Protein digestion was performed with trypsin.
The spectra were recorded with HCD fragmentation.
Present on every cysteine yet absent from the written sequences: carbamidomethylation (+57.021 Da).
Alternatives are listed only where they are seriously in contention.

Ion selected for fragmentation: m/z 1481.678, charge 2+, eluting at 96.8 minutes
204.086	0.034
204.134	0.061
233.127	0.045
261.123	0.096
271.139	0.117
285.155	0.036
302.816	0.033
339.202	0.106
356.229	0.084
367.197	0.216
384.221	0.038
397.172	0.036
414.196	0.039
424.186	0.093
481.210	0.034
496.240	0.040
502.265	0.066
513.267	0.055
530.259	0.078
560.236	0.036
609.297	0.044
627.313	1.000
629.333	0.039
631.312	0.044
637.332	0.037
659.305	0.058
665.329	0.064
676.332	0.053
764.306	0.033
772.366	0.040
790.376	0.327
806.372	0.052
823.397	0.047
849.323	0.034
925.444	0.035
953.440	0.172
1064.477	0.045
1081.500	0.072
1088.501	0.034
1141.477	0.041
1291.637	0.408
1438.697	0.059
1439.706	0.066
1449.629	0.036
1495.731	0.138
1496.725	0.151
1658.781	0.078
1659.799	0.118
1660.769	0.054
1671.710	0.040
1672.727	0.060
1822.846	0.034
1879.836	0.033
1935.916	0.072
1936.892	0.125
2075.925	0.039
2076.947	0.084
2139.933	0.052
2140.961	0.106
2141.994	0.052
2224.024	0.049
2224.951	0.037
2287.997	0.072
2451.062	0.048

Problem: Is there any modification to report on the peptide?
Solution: Yes. Modification entry: oxidation on M9.

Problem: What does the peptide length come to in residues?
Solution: Residue count: 25.

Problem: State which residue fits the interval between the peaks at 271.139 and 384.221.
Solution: Spacing 113.082 -> leucine or isoleucine (L/I), residue mass 113.084.

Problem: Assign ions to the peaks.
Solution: 204.134 is y2, 233.127 is int YP-CO, 261.123 is int YP, 271.139 is b3, 285.155 is int GNI, 339.202 is int PLQ, 356.229 is a4, 367.197 is y3, 384.221 is b4, 414.196 is int GNIE, 424.186 is int YYP, 481.210 is int PYYG, 496.240 is b5-NH3, 502.265 is int PLQY, 513.267 is b5, 530.259 is y4, 627.313 is y5, 659.305 is b6-NH3, 665.329 is int PLQYY, 676.332 is b6, 790.376 is y6, 806.372 is b7-NH3, 823.397 is b7, 953.440 is y7, 1064.477 is y8-NH3, 1081.500 is y8, 1291.637 is y10, 1438.697 is y11, 1439.706 is y11 isotope, 1449.629 is b13-H2O, 1495.731 is y12, 1496.725 is y12 isotope, 1658.781 is y13, 1671.710 is b15, 1672.727 is b15 isotope, 1935.916 is y16, 2139.933 is y18

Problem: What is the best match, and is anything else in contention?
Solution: VGNIEYFGM[+15.9949]GGYYGFPLQYYPYYGK, probability 99%